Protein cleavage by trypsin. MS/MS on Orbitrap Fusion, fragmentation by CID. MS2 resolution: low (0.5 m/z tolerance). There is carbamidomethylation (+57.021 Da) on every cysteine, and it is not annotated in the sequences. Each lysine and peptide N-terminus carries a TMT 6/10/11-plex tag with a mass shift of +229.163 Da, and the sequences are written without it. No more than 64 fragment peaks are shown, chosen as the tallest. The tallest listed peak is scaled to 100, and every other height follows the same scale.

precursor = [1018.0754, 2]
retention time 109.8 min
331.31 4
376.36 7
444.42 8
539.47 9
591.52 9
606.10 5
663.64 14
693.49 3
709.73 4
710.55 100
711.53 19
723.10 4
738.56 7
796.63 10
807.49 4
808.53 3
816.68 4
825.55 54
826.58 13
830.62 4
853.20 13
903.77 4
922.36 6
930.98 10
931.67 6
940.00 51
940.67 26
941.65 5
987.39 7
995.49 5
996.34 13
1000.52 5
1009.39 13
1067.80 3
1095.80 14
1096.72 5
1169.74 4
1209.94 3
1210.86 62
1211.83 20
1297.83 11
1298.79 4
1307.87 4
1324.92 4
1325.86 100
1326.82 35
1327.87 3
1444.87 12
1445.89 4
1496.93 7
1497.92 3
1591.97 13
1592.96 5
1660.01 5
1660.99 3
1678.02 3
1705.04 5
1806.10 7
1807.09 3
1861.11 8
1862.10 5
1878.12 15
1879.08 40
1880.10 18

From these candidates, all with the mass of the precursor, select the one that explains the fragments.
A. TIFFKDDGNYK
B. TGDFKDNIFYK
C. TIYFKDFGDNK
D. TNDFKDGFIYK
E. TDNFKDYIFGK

Pick A, TIFFKDDGNYK. The number of matched b and y ions is 24 for A, 9 for B, 9 for C, 9 for D and 8 for E.

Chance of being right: 0.99
Peak assignments: {"b7": 1325.86, "y4": 710.55, "b6": 1210.86, "y5": 825.55, "b7+i": 1326.82, "y6": 940.67, "b6+i": 1211.83, "y4+i": 711.53, "b5": 1095.80, "b7^2": 663.64, "precursor-H2O^2": 1009.39, "y9": 1591.97, "y5+i": 826.58, "y10^2": 853.20, "y8": 1444.87, "y7": 1297.83, "y9^2": 796.63, "b3": 591.52, "y2": 539.47, "b2": 444.42, "b9": 1496.93, "y1": 376.36, "b4": 738.56, "b10": 1660.01, "b6^2": 606.10, "y9+i": 1592.96, "y10": 1705.04, "b5+i": 1096.72, "y6+i": 941.65, "b10^2": 830.62, "y8^2": 723.10, "b1": 331.31, "b7-H2O": 1307.87, "y7+i": 1298.79, "y8+i": 1445.89, "y5-H2O": 807.49, "b9+i": 1497.92, "y4-NH3": 693.49, "b10+i": 1660.99, "a5": 1067.80}